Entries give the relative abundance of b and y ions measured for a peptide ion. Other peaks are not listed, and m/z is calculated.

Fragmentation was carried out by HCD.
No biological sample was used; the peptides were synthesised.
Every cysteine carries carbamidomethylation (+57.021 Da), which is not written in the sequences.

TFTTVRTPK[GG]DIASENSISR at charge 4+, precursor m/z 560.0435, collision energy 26
175.119|50 y1
231.637|30 y4^2
249.123|549 b2
262.151|270 y2
288.659|30 y5^2
350.171|50 b3
353.180|20 y6^2
375.235|310 y3
396.696|60 y7^2
432.215|30 y8^2
462.267|440 y4
482.596|20 b12^3
488.757|30 y9^2
511.262|40 y13^3
554.621|100 b14^3
563.296|90 y14^3
576.310|659 y5
596.318|30 y15^3
630.001|130 y16^3
631.330|50 b10^2
663.684|999 y17^3
667.339|30 y11^2
687.872|40 b11^2
705.353|240 y6
712.706|110 y18^3
715.865|60 y12^2
723.391|60 b12^2
766.389|30 y13^2
766.907|50 b13^2
792.385|529 y7
807.436|60 b7
831.428|30 b14^2
844.440|110 y14^2
863.422|320 y8
893.974|70 y15^2
944.498|30 y16^2
976.506|40 y9
1091.533|30 y10

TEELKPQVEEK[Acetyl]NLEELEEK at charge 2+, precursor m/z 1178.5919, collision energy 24
231.098|150 b2
276.155|60 y2
360.140|470 b3
405.198|70 y3
473.224|719 b4
518.282|70 y4
601.319|260 b5
647.325|80 y5
776.367|50 y6
826.430|50 b7
878.436|190 y14^2
919.955|60 b15^2
925.499|140 b8
942.483|290 y15^2
999.026|370 y16^2
1003.494|60 y8
1041.018|70 b17^2
1054.542|70 b9
1063.547|290 y17^2
1105.539|170 b18^2
1173.600|70 y9
1302.642|60 y10
1431.685|210 y11
1755.865|999 y14
1838.902|70 b15

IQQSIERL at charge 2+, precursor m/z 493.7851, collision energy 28
242.150|350 b2
288.203|50 y2
370.208|50 b3
417.246|110 y3
428.238|230 b7^2
437.243|70 y7^2
530.330|70 y4
617.362|310 y5
745.420|999 y6
873.479|120 y7

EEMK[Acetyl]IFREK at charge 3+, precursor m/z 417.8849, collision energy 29
147.113|130 y1
216.632|20 y3^2
259.092|10 b2
290.166|370 y4^2
346.708|589 y5^2
431.761|999 y6^2
432.257|509 y3
497.281|819 y7^2
561.802|70 y8^2
579.325|889 y4
692.409|679 y5
862.515|130 y6

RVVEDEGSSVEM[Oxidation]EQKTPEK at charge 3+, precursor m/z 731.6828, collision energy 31
147.113|423 y1
276.155|115 y2
355.245|115 b3
364.682|154 b6^2
373.208|999 y3
393.193|115 b7^2
430.230|77 y7^2
436.709|38 b8^2
474.256|461 y4
484.288|115 b4
503.747|154 y8^2
568.269|154 y9^2
594.281|154 b11^2
599.315|461 b5
602.351|192 y5
617.803|77 y10^2
661.319|115 y11^2
728.357|269 b6
730.409|154 y6
733.346|77 y13^2
785.379|461 b7
797.867|77 y14^2
859.452|230 y7
872.411|346 b8
910.920|307 b16^2
959.443|730 b9
1006.487|192 y8
1023.968|115 b18^2
1058.511|500 b10
1135.530|269 y9
1187.554|384 b11
1234.598|38 y10
1334.589|38 b12
1463.632|115 b13
1591.690|38 b14